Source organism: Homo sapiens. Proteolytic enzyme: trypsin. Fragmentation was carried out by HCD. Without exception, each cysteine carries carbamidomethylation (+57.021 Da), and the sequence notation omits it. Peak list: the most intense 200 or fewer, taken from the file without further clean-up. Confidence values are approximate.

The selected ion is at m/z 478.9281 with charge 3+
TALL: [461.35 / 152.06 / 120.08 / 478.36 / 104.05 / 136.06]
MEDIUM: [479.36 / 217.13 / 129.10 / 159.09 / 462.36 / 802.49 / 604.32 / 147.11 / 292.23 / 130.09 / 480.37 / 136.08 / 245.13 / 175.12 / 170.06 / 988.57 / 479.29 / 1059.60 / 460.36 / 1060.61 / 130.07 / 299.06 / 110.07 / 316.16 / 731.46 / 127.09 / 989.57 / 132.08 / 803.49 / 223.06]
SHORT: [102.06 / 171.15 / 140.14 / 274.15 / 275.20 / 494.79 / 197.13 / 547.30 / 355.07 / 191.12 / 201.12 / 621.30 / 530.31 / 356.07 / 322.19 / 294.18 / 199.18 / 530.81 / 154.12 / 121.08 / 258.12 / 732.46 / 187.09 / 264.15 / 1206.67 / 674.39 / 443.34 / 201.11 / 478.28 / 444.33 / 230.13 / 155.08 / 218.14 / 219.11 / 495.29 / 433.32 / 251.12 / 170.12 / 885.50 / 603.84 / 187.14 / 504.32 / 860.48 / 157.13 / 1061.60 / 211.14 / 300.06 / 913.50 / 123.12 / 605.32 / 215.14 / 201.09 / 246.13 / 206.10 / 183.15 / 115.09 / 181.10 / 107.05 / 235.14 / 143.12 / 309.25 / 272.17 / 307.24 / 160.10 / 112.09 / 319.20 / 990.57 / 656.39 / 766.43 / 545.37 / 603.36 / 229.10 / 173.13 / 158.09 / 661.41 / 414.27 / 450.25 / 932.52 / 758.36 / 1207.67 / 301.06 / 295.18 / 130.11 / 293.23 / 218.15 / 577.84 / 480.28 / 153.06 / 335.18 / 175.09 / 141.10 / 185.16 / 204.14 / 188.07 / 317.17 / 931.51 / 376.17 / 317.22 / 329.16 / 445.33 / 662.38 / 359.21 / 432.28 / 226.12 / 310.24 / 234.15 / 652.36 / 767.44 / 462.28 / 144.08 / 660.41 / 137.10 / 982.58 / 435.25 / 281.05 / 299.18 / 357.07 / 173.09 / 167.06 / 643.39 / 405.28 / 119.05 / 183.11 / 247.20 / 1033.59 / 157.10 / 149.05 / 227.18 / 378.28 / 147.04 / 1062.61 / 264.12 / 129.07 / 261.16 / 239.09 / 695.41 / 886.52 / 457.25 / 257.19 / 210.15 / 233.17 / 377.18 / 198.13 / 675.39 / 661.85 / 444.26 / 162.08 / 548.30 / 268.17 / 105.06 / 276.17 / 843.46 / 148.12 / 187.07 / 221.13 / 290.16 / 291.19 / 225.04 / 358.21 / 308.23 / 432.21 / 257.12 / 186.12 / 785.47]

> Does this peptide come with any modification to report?
No, none to report.

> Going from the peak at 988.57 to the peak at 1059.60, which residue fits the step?
The interval measures 71.03 and matches alanine (A), residue mass 71.04.

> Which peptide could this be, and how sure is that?
MPFAWAARPIFK (confidence 99%)

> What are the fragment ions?
120.08 immonium F, 104.05 immonium M, 129.10 y(1)-H2O, 159.09 immonium W, 802.49 y(7), 147.11 y(1), 130.09 y(1)-NH3, 988.57 y(8), 1059.60 y(9), 1060.61 y(9) iso1, 316.16 PFA internal, 731.46 y(6), 989.57 y(8) iso1, 803.49 y(7) iso1, 494.79 y(8)(2+), 530.31 y(9)(2+), 294.18 y(2), 530.81 y(9)(2+) iso1, 121.08 immonium F iso1, 732.46 y(6) iso1, 1206.67 y(10), 201.11 a(2), 495.29 y(8)(2+) iso1, 603.84 y(10)(2+), 504.32 y(4), 160.10 immonium W iso1, 112.09 immonium R-NH3, 229.10 b(2), 1207.67 y(10) iso1, 295.18 y(2) iso1, 130.11 y(1)-H2O iso1, 204.14 y(3)(2+), 317.17 PFA internal iso1, 376.17 b(3), 329.16 AWA internal, 652.36 y(11)(2+), 435.25 y(11)(3+), 299.18 AAR internal, 643.39 y(5)-NH3, 105.06 immonium M iso1, 276.17 y(2)-H2O, 148.12 y(1) iso1, 785.47 y(7)-NH3